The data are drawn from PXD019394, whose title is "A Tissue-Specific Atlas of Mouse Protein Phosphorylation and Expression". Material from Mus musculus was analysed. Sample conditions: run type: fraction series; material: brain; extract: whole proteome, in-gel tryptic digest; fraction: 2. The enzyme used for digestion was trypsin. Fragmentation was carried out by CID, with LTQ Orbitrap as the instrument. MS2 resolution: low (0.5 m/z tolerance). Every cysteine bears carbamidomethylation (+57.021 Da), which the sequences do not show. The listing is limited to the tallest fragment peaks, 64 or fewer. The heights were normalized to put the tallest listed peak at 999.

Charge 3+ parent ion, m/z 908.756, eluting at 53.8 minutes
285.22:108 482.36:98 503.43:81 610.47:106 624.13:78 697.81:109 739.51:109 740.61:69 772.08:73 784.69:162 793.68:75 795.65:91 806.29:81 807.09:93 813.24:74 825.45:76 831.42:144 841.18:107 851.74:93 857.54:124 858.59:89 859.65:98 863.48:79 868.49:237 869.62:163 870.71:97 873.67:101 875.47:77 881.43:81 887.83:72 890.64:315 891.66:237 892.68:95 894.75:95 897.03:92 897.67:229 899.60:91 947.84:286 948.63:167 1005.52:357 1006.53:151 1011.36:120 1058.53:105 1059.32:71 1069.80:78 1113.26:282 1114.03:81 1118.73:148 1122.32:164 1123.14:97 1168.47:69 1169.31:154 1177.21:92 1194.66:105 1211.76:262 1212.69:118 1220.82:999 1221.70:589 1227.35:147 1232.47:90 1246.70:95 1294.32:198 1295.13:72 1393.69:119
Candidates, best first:
- HFSQSEDTGNEVFGALHEEQPLPR - very strong, 99%
Modifications: none | Share of listed intensity explained: 51% | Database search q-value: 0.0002 | From protein: Ral GTPase-activating protein subunit alpha-1 (Ralgapa1, Q6GYP7)
Assigned peaks: 482.36 y4; 610.47 y5; 739.51 y6; 1005.52 y8; 503.43 y8++; 1118.73 y9; 1246.70 y11; 624.13 y11++; 1393.69 y12; 697.81 y12++; 897.03 y16++; 947.84 y17++; 1069.80 y19++; 1177.21 y21++; 1220.82 y22++; 1294.32 y23++; 863.48 y23+++; 285.22 b2; 831.42 b7; 1232.47 b11; 1122.32 b20++; 1227.35 b22++; 1211.76 y22-H2O++; 813.24 b7-H2O; 868.49 y7 or y15++; 1113.26 y20++ or b20-H2O++; 1006.53 y8 isotope